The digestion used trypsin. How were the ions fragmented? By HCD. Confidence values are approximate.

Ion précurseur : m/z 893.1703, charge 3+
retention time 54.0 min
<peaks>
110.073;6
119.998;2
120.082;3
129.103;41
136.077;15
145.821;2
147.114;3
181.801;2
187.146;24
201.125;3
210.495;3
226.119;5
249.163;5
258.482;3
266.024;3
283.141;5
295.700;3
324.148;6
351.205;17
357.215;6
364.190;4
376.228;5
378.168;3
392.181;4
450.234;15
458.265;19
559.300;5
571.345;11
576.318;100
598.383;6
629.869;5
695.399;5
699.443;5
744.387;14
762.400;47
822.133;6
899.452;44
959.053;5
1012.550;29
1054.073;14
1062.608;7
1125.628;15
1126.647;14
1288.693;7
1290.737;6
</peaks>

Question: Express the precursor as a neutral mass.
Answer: Result 2676.489 Da; calc: (m/z − 1.00728) × 3.

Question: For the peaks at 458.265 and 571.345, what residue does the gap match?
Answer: Here the gap is 113.080, a match for leucine or isoleucine (L/I) with its residue mass of 113.084.

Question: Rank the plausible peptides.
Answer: TLKDLKLSYLDVYLIHWPQGFK (99%)

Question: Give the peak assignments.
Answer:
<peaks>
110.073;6 imm(H)
119.998;2 unknown
120.082;3 imm(F)
129.103;41 y1-H2O
136.077;15 imm(Y)
145.821;2 unknown
147.114;3 y1
181.801;2 unknown
187.146;24 a2
201.125;3 internal LS
210.495;3 unknown
226.119;5 internal PQ
249.163;5 unknown
258.482;3 unknown
266.024;3 unknown
283.141;5 internal PQG
295.700;3 unknown
324.148;6 internal HW
351.205;17 y3
357.215;6 internal LKD
364.190;4 internal LSY
376.228;5 internal VYL
378.168;3 internal DVY
392.181;4 internal YLD
450.234;15 y7++
458.265;19 b4
559.300;5 y5-NH3
571.345;11 b5
576.318;100 y5
598.383;6 unknown
629.869;5 unknown
695.399;5 b12++
699.443;5 b6
744.387;14 unknown
762.400;47 y6
822.133;6 unknown
899.452;44 y7
959.053;5 unknown
1012.550;29 y8
1054.073;14 y17++
1062.608;7 b9
1125.628;15 y9
1126.647;14 unknown
1288.693;7 y10
1290.737;6 b11
</peaks>

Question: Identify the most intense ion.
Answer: The peak at m/z 576.318 is the ion y5, which here means the last 5 residues (PQGFK), charge 1+.

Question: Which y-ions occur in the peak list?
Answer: y1, y3, y5, y6, y7, y8, y9, y10 and y17.

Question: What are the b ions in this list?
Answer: b4, b5, b6, b9, b11 and b12.